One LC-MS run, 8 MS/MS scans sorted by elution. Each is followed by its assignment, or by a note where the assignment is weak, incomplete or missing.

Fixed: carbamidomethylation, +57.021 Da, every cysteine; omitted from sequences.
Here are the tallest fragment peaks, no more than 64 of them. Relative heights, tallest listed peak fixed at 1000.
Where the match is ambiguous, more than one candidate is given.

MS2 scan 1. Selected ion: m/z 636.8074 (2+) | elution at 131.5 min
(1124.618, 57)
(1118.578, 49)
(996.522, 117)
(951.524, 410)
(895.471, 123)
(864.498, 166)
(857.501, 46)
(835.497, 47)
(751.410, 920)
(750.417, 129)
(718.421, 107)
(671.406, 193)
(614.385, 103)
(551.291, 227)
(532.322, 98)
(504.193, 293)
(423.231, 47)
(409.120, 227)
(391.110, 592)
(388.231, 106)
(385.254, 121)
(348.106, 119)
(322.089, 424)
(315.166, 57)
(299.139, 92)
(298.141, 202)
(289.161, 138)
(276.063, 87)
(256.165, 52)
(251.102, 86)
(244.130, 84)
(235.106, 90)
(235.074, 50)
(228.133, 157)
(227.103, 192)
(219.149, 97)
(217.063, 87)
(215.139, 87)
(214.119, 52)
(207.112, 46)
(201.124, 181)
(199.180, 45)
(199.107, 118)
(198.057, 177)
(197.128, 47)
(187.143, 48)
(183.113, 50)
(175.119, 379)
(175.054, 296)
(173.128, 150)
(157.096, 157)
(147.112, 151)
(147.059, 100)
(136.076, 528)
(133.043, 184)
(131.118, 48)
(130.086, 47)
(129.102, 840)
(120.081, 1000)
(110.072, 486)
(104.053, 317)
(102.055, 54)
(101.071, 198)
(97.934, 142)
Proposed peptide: [Carbamyl]-MM[Oxidation]SLLSYVNR
ID confidence: 0.90
Assignments:
(1124.618, 57) (n/a)
(1118.578, 49) (n/a)
(996.522, 117) (n/a)
(951.524, 410) (y8)
(895.471, 123) (n/a)
(864.498, 166) (y7)
(857.501, 46) (n/a)
(835.497, 47) (n/a)
(751.410, 920) (y6)
(750.417, 129) (n/a)
(718.421, 107) (n/a)
(671.406, 193) (n/a)
(614.385, 103) (n/a)
(551.291, 227) (y4)
(532.322, 98) (n/a)
(504.193, 293) (b4-H2O)
(423.231, 47) (n/a)
(409.120, 227) (b3)
(391.110, 592) (b3-H2O)
(388.231, 106) (y3)
(385.254, 121) (n/a)
(348.106, 119) (n/a)
(322.089, 424) (b2)
(315.166, 57) (n/a)
(299.139, 92) (n/a)
(298.141, 202) (n/a)
(289.161, 138) (y2)
(276.063, 87) (n/a)
(256.165, 52) (n/a)
(251.102, 86) (internal SY)
(244.130, 84) (n/a)
(235.106, 90) (n/a)
(235.074, 50) (internal M[Oxidation]S)
(228.133, 157) (n/a)
(227.103, 192) (n/a)
(219.149, 97) (n/a)
(217.063, 87) (internal M[Oxidation]S-H2O)
(215.139, 87) (n/a)
(214.119, 52) (internal VN)
(207.112, 46) (n/a)
(201.124, 181) (internal SL)
(199.180, 45) (n/a)
(199.107, 118) (n/a)
(198.057, 177) (n/a)
(197.128, 47) (n/a)
(187.143, 48) (n/a)
(183.113, 50) (internal SL-H2O)
(175.119, 379) (y1)
(175.054, 296) (b1)
(173.128, 150) (internal SL-CO)
(157.096, 157) (n/a)
(147.112, 151) (n/a)
(147.059, 100) (a1)
(136.076, 528) (immonium Y)
(133.043, 184) (n/a)
(131.118, 48) (n/a)
(130.086, 47) (n/a)
(129.102, 840) (n/a)
(120.081, 1000) (n/a)
(110.072, 486) (n/a)
(104.053, 317) (immonium M)
(102.055, 54) (n/a)
(101.071, 198) (n/a)
(97.934, 142) (n/a)

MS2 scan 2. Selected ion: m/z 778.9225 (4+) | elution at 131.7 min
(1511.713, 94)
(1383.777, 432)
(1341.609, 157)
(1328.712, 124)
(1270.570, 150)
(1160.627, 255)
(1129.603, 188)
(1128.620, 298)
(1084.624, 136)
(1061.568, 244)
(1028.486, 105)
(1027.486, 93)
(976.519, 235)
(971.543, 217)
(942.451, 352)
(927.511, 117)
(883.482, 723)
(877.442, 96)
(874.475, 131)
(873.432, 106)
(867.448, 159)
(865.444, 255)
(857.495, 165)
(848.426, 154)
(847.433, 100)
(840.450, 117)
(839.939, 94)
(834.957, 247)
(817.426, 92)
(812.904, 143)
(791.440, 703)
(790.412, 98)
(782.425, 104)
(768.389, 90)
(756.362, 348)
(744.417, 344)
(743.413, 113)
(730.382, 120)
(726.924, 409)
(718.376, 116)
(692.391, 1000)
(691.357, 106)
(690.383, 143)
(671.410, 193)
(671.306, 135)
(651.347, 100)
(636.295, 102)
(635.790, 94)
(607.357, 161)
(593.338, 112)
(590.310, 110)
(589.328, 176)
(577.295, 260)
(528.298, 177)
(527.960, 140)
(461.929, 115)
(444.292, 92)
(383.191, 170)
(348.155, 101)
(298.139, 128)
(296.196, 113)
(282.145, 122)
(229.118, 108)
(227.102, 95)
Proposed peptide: LAVSPSYFPVVWPSPTPTTLNIHYGVLR with an M+1 precursor
ID confidence: 0.99
Assignments:
(1511.713, 94) (n/a)
(1383.777, 432) (y12)
(1341.609, 157) (n/a)
(1328.712, 124) (b12-H2O)
(1270.570, 150) (n/a)
(1160.627, 255) (b11)
(1129.603, 188) (n/a)
(1128.620, 298) (n/a)
(1084.624, 136) (y9)
(1061.568, 244) (b10)
(1028.486, 105) (n/a)
(1027.486, 93) (n/a)
(976.519, 235) (y17(2+))
(971.543, 217) (y8)
(942.451, 352) (n/a)
(927.511, 117) (n/a)
(883.482, 723) (y16(2+))
(877.442, 96) (n/a)
(874.475, 131) (y16-H2O(2+))
(873.432, 106) (n/a)
(867.448, 159) (n/a)
(865.444, 255) (b8)
(857.495, 165) (y7)
(848.426, 154) (n/a)
(847.433, 100) (b8-H2O)
(840.450, 117) (n/a)
(839.939, 94) (n/a)
(834.957, 247) (y15(2+))
(817.426, 92) (n/a)
(812.904, 143) (n/a)
(791.440, 703) (y14(2+))
(790.412, 98) (n/a)
(782.425, 104) (y14-H2O(2+))
(768.389, 90) (n/a)
(756.362, 348) (n/a)
(744.417, 344) (y6)
(743.413, 113) (n/a)
(730.382, 120) (n/a)
(726.924, 409) (n/a)
(718.376, 116) (b7)
(692.391, 1000) (y12(2+))
(691.357, 106) (n/a)
(690.383, 143) (a7)
(671.410, 193) (n/a)
(671.306, 135) (n/a)
(651.347, 100) (y17(3+))
(636.295, 102) (n/a)
(635.790, 94) (n/a)
(607.357, 161) (y5)
(593.338, 112) (y10(2+))
(590.310, 110) (n/a)
(589.328, 176) (y16(3+))
(577.295, 260) (n/a)
(528.298, 177) (y14(3+) M+1)
(527.960, 140) (y14(3+))
(461.929, 115) (y12(3+))
(444.292, 92) (y4)
(383.191, 170) (internal PSPT)
(348.155, 101) (internal PSY)
(298.139, 128) (n/a)
(296.196, 113) (internal PVV)
(282.145, 122) (internal PSP)
(229.118, 108) (n/a)
(227.102, 95) (n/a)

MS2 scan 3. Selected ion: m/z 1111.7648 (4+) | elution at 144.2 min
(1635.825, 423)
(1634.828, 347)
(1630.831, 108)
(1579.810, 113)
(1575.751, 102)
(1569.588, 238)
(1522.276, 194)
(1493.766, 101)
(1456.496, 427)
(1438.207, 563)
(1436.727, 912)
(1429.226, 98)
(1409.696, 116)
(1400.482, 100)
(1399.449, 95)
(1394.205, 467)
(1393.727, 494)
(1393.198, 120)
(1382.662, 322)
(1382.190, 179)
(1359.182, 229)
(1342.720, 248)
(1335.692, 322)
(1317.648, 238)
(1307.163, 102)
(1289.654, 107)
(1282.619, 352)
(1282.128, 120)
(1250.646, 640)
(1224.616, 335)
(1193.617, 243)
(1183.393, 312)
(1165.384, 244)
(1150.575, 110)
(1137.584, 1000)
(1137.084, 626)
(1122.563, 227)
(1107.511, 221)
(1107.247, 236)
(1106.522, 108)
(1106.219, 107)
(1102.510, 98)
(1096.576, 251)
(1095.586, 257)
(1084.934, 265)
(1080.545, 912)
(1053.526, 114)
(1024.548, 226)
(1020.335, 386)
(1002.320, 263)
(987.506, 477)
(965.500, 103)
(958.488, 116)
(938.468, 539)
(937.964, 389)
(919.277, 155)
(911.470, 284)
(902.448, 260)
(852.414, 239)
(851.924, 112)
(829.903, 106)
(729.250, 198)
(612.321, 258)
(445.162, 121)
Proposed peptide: CHFDDDETYTDGISDGINLLWVATHEFGHALGLEHSNVR with an M+3 precursor
ID confidence: 0.99
Assignments:
(1635.825, 423) (n/a)
(1634.828, 347) (n/a)
(1630.831, 108) (n/a)
(1579.810, 113) (n/a)
(1575.751, 102) (n/a)
(1569.588, 238) (b13)
(1522.276, 194) (n/a)
(1493.766, 101) (n/a)
(1456.496, 427) (b12)
(1438.207, 563) (n/a)
(1436.727, 912) (y13)
(1429.226, 98) (n/a)
(1409.696, 116) (n/a)
(1400.482, 100) (n/a)
(1399.449, 95) (b11)
(1394.205, 467) (n/a)
(1393.727, 494) (n/a)
(1393.198, 120) (y25(2+))
(1382.662, 322) (n/a)
(1382.190, 179) (n/a)
(1359.182, 229) (n/a)
(1342.720, 248) (n/a)
(1335.692, 322) (y24(2+))
(1317.648, 238) (n/a)
(1307.163, 102) (y23(2+))
(1289.654, 107) (y12)
(1282.619, 352) (n/a)
(1282.128, 120) (n/a)
(1250.646, 640) (y22(2+))
(1224.616, 335) (n/a)
(1193.617, 243) (y21(2+))
(1183.393, 312) (b9)
(1165.384, 244) (b9-H2O)
(1150.575, 110) (n/a)
(1137.584, 1000) (y20(2+) M+1)
(1137.084, 626) (y20(2+))
(1122.563, 227) (n/a)
(1107.511, 221) (n/a)
(1107.247, 236) (n/a)
(1106.522, 108) (parent-H2O(4+))
(1106.219, 107) (n/a)
(1102.510, 98) (n/a)
(1096.576, 251) (n/a)
(1095.586, 257) (y10)
(1084.934, 265) (b19(2+))
(1080.545, 912) (y19(2+))
(1053.526, 114) (n/a)
(1024.548, 226) (y9)
(1020.335, 386) (b8)
(1002.320, 263) (b8-H2O)
(987.506, 477) (y18(2+))
(965.500, 103) (n/a)
(958.488, 116) (n/a)
(938.468, 539) (y17(2+) M+1)
(937.964, 389) (y17(2+))
(919.277, 155) (b7)
(911.470, 284) (y8)
(902.448, 260) (y16(2+))
(852.414, 239) (n/a)
(851.924, 112) (y15(2+))
(829.903, 106) (n/a)
(729.250, 198) (n/a)
(612.321, 258) (y5)
(445.162, 121) (b3)

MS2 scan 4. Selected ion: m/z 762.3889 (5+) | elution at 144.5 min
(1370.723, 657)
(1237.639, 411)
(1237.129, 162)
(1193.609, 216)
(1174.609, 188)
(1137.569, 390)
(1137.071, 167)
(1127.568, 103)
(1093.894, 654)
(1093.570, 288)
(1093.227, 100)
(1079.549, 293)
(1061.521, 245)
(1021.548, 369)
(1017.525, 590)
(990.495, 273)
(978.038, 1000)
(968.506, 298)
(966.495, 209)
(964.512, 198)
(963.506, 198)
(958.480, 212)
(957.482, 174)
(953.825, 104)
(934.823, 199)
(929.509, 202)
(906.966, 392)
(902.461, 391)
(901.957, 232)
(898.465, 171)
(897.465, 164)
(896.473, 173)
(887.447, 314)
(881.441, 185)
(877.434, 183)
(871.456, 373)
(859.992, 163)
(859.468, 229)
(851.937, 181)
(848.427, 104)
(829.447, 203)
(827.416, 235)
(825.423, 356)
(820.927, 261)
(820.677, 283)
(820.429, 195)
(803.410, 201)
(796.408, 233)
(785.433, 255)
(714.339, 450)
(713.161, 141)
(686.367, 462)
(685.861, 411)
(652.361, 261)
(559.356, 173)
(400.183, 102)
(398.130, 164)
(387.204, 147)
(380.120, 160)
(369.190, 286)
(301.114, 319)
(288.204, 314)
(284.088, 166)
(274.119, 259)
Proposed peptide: DINGEGGIFTLDDLKEYIAGDAKPVIAYLGHMNGAK with an M+2 precursor
ID confidence: 0.85
Assignments:
(1370.723, 657) (y13)
(1237.639, 411) (n/a)
(1237.129, 162) (n/a)
(1193.609, 216) (n/a)
(1174.609, 188) (y11)
(1137.569, 390) (n/a)
(1137.071, 167) (n/a)
(1127.568, 103) (n/a)
(1093.894, 654) (n/a)
(1093.570, 288) (y31(3+) M+1)
(1093.227, 100) (y31(3+))
(1079.549, 293) (n/a)
(1061.521, 245) (y10)
(1021.548, 369) (n/a)
(1017.525, 590) (y28(3+))
(990.495, 273) (y9)
(978.038, 1000) (n/a)
(968.506, 298) (y27(3+))
(966.495, 209) (n/a)
(964.512, 198) (n/a)
(963.506, 198) (y19(2+))
(958.480, 212) (n/a)
(957.482, 174) (n/a)
(953.825, 104) (n/a)
(934.823, 199) (y26(3+))
(929.509, 202) (n/a)
(906.966, 392) (y18(2+))
(902.461, 391) (n/a)
(901.957, 232) (n/a)
(898.465, 171) (y18-NH3(2+))
(897.465, 164) (n/a)
(896.473, 173) (n/a)
(887.447, 314) (n/a)
(881.441, 185) (n/a)
(877.434, 183) (n/a)
(871.456, 373) (y17(2+))
(859.992, 163) (n/a)
(859.468, 229) (n/a)
(851.937, 181) (n/a)
(848.427, 104) (n/a)
(829.447, 203) (n/a)
(827.416, 235) (y8)
(825.423, 356) (n/a)
(820.927, 261) (n/a)
(820.677, 283) (n/a)
(820.429, 195) (y23(3+))
(803.410, 201) (n/a)
(796.408, 233) (n/a)
(785.433, 255) (y15(2+))
(714.339, 450) (y7)
(713.161, 141) (n/a)
(686.367, 462) (y13(2+) M+1)
(685.861, 411) (y13(2+))
(652.361, 261) (n/a)
(559.356, 173) (n/a)
(400.183, 102) (b4)
(398.130, 164) (n/a)
(387.204, 147) (n/a)
(380.120, 160) (n/a)
(369.190, 286) (n/a)
(301.114, 319) (internal NGE)
(288.204, 314) (n/a)
(284.088, 166) (n/a)
(274.119, 259) (n/a)

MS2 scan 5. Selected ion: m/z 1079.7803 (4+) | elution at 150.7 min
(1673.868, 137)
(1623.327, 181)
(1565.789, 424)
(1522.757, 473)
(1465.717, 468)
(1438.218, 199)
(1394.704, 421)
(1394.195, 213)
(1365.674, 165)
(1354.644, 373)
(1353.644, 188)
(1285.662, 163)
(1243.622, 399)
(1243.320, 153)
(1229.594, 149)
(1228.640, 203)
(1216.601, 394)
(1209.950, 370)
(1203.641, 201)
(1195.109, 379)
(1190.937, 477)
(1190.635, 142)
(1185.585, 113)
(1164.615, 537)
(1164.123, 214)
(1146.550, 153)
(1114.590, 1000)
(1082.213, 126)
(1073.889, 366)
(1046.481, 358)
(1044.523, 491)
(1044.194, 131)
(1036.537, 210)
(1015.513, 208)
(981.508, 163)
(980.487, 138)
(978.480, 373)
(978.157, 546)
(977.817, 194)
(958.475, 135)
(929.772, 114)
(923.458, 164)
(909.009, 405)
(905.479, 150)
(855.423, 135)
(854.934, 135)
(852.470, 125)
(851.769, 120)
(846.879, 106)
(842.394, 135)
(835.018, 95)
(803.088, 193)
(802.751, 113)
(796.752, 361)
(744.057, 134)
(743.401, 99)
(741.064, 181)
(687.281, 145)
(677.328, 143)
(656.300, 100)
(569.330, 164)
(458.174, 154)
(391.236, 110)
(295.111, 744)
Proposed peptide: MYYQTGPQTLSLGSGCNQ[Deamidated]VGVILHELLHAVGFWHEQSR with an M+2 precursor
ID confidence: 0.40
Competing matches: MYYQTGPQTLSLGSGCN[Deamidated]QVGVILHELLHAVGFWHEQSR with an M+2 precursor 0.40; MYYQTGPQTLSLGSGCNQVGVILHELLHAVGFWHEQSR with an M+3 precursor 0.05
The extra dalton could be deamidation or an isotope peak.
Assignments, taking the likeliest candidate:
(1673.868, 137) (n/a)
(1623.327, 181) (n/a)
(1565.789, 424) (n/a)
(1522.757, 473) (y27(2+))
(1465.717, 468) (n/a)
(1438.218, 199) (n/a)
(1394.704, 421) (y24(2+) M+1)
(1394.195, 213) (y24(2+))
(1365.674, 165) (y23(2+))
(1354.644, 373) (y11 M+1)
(1353.644, 188) (y11)
(1285.662, 163) (y22(2+))
(1243.622, 399) (y34(3+))
(1243.320, 153) (n/a)
(1229.594, 149) (n/a)
(1228.640, 203) (y21(2+))
(1216.601, 394) (y10)
(1209.950, 370) (y33(3+))
(1203.641, 201) (n/a)
(1195.109, 379) (n/a)
(1190.937, 477) (y32(3+))
(1190.635, 142) (n/a)
(1185.585, 113) (n/a)
(1164.615, 537) (y20(2+) M+1)
(1164.123, 214) (y20(2+))
(1146.550, 153) (n/a)
(1114.590, 1000) (y19(2+))
(1082.213, 126) (y29(3+))
(1073.889, 366) (n/a)
(1046.481, 358) (y8)
(1044.523, 491) (y28(3+))
(1044.194, 131) (n/a)
(1036.537, 210) (y17(2+))
(1015.513, 208) (y27(3+))
(981.508, 163) (n/a)
(980.487, 138) (n/a)
(978.480, 373) (n/a)
(978.157, 546) (y26(3+) M+1)
(977.817, 194) (y26(3+))
(958.475, 135) (n/a)
(929.772, 114) (n/a)
(923.458, 164) (y15(2+))
(909.009, 405) (n/a)
(905.479, 150) (n/a)
(855.423, 135) (n/a)
(854.934, 135) (y14(2+))
(852.470, 125) (n/a)
(851.769, 120) (n/a)
(846.879, 106) (n/a)
(842.394, 135) (y6)
(835.018, 95) (n/a)
(803.088, 193) (n/a)
(802.751, 113) (n/a)
(796.752, 361) (n/a)
(744.057, 134) (n/a)
(743.401, 99) (y19(3+))
(741.064, 181) (n/a)
(687.281, 145) (b5)
(677.328, 143) (y11(2+))
(656.300, 100) (y5)
(569.330, 164) (n/a)
(458.174, 154) (b3)
(391.236, 110) (n/a)
(295.111, 744) (b2)

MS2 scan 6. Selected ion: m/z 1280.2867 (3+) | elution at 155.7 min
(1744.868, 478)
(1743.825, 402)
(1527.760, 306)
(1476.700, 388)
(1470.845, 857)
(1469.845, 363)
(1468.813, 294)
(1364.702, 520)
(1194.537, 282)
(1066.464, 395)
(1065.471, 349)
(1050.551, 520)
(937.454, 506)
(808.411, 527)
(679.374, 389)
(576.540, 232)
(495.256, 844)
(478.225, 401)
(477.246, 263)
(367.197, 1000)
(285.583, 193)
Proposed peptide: FKPTDCTTN[Deamidated]PSLIFAAAQMSEYSNLLEEAIQYGK
ID confidence: 0.45
Competing matches: FKPTDCTTNPSLIFAAAQMSEYSNLLEEAIQYGK with an M+1 precursor 0.40
The extra dalton could be deamidation or an isotope peak.
Assignments, taking the likeliest candidate:
(1744.868, 478) (n/a)
(1743.825, 402) (y15)
(1527.760, 306) (y13)
(1476.700, 388) (b13)
(1470.845, 857) (n/a)
(1469.845, 363) (n/a)
(1468.813, 294) (n/a)
(1364.702, 520) (y12)
(1194.537, 282) (n/a)
(1066.464, 395) (b9)
(1065.471, 349) (n/a)
(1050.551, 520) (y9)
(937.454, 506) (y8)
(808.411, 527) (y7)
(679.374, 389) (y6)
(576.540, 232) (n/a)
(495.256, 844) (y4)
(478.225, 401) (y4-NH3)
(477.246, 263) (y4-H2O)
(367.197, 1000) (y3)
(285.583, 193) (n/a)

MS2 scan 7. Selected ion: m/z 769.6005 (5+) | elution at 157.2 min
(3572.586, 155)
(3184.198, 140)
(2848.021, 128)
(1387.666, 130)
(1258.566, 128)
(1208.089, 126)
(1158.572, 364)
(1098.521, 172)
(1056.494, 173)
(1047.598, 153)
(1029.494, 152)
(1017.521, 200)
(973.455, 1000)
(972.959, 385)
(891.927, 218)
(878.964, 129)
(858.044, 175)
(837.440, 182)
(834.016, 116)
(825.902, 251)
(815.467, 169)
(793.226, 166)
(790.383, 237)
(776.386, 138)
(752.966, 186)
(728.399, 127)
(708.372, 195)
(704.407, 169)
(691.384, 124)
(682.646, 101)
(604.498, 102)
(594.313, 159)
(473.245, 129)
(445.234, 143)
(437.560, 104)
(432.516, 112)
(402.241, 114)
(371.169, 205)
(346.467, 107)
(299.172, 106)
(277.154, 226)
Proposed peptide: YLSDPTVLAGLGAVAVGSLLYMATRPSESACPVNPHK with an M+2 precursor
ID confidence: 0.60
Assignments:
(3572.586, 155) (n/a)
(3184.198, 140) (n/a)
(2848.021, 128) (n/a)
(1387.666, 130) (n/a)
(1258.566, 128) (n/a)
(1208.089, 126) (n/a)
(1158.572, 364) (n/a)
(1098.521, 172) (n/a)
(1056.494, 173) (n/a)
(1047.598, 153) (n/a)
(1029.494, 152) (y18(2+))
(1017.521, 200) (b10)
(973.455, 1000) (y17(2+) M+1)
(972.959, 385) (y17(2+))
(891.927, 218) (n/a)
(878.964, 129) (n/a)
(858.044, 175) (n/a)
(837.440, 182) (n/a)
(834.016, 116) (n/a)
(825.902, 251) (y15(2+))
(815.467, 169) (n/a)
(793.226, 166) (n/a)
(790.383, 237) (y14(2+))
(776.386, 138) (b7)
(752.966, 186) (n/a)
(728.399, 127) (n/a)
(708.372, 195) (n/a)
(704.407, 169) (n/a)
(691.384, 124) (y6)
(682.646, 101) (n/a)
(604.498, 102) (n/a)
(594.313, 159) (n/a)
(473.245, 129) (n/a)
(445.234, 143) (n/a)
(437.560, 104) (n/a)
(432.516, 112) (n/a)
(402.241, 114) (n/a)
(371.169, 205) (n/a)
(346.467, 107) (n/a)
(299.172, 106) (internal AGLG)
(277.154, 226) (b2)

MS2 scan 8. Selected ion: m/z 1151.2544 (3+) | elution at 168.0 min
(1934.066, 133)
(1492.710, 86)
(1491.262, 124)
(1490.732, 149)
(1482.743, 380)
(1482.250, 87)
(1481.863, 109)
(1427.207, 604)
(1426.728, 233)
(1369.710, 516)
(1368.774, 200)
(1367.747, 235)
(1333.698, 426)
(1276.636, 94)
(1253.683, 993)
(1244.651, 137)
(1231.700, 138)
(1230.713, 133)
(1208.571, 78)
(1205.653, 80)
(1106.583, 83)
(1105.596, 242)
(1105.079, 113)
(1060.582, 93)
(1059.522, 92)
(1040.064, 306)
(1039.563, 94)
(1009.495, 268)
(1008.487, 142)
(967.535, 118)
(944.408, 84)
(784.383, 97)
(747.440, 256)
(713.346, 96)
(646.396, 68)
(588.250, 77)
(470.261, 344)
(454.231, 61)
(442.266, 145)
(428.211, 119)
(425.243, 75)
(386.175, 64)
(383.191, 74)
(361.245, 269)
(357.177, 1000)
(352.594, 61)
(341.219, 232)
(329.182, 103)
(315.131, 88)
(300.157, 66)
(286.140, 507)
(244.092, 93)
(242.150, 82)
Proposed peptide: GLDAIQDACPSLMGSPEQVIHGIAEITWVLTK with an M+2 precursor
ID confidence: 0.90
Assignments:
(1934.066, 133) (y17)
(1492.710, 86) (n/a)
(1491.262, 124) (n/a)
(1490.732, 149) (y27(2+))
(1482.743, 380) (y27-NH3(2+) M+1)
(1482.250, 87) (y27-NH3(2+))
(1481.863, 109) (n/a)
(1427.207, 604) (n/a)
(1426.728, 233) (y26(2+))
(1369.710, 516) (n/a)
(1368.774, 200) (n/a)
(1367.747, 235) (y12)
(1333.698, 426) (y24(2+))
(1276.636, 94) (n/a)
(1253.683, 993) (y23(2+))
(1244.651, 137) (y23-H2O(2+))
(1231.700, 138) (n/a)
(1230.713, 133) (y11)
(1208.571, 78) (n/a)
(1205.653, 80) (n/a)
(1106.583, 83) (n/a)
(1105.596, 242) (n/a)
(1105.079, 113) (y20(2+))
(1060.582, 93) (n/a)
(1059.522, 92) (n/a)
(1040.064, 306) (y19(2+) M+1)
(1039.563, 94) (y19(2+))
(1009.495, 268) (n/a)
(1008.487, 142) (n/a)
(967.535, 118) (y17(2+))
(944.408, 84) (b9)
(784.383, 97) (b8)
(747.440, 256) (y6)
(713.346, 96) (b7)
(646.396, 68) (y5)
(588.250, 77) (n/a)
(470.261, 344) (b5)
(454.231, 61) (internal PEQV)
(442.266, 145) (a5)
(428.211, 119) (internal DAIQ)
(425.243, 75) (n/a)
(386.175, 64) (n/a)
(383.191, 74) (n/a)
(361.245, 269) (y3)
(357.177, 1000) (b4)
(352.594, 61) (n/a)
(341.219, 232) (internal QVI)
(329.182, 103) (a4)
(315.131, 88) (internal QDA)
(300.157, 66) (internal LDA)
(286.140, 507) (b3)
(244.092, 93) (internal QD)
(242.150, 82) (internal IQ)

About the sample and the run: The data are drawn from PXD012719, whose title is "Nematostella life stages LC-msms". Sample species: Nematostella vectensis. The enzyme used for digestion was trypsin. Data were collected with HCD fragmentation on Q Exactive.